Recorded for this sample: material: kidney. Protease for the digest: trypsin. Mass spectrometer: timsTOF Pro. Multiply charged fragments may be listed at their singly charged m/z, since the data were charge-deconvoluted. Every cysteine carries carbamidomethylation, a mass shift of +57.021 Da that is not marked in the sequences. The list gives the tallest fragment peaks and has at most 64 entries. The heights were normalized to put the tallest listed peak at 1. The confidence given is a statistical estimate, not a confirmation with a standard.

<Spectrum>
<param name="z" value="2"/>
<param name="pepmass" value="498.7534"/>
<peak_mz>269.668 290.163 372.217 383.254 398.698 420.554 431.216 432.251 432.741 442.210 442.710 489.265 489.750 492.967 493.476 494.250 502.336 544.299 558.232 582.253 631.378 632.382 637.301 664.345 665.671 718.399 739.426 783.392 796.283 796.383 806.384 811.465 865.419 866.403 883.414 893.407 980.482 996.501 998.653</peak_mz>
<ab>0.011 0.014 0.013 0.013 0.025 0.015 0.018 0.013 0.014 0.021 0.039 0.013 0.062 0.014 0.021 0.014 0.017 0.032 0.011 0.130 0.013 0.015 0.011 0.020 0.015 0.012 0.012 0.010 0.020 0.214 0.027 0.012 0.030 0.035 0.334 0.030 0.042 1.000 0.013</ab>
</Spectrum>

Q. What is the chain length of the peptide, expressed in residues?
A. 7 residues long.

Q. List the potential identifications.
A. LSK(hib)EYDR
Confidence: 90%

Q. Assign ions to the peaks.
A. y4 582.253, y5 796.383, y5^2 398.698, y6 883.414, y6^2 442.210, b4 544.299, prec-H2O^2 489.750, prec 996.501, internal SK(hib)E 431.216

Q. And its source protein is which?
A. B-cell receptor-associated protein 29 (Bcap29, Q61334), residues 214 to 220.

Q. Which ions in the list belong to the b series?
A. b4.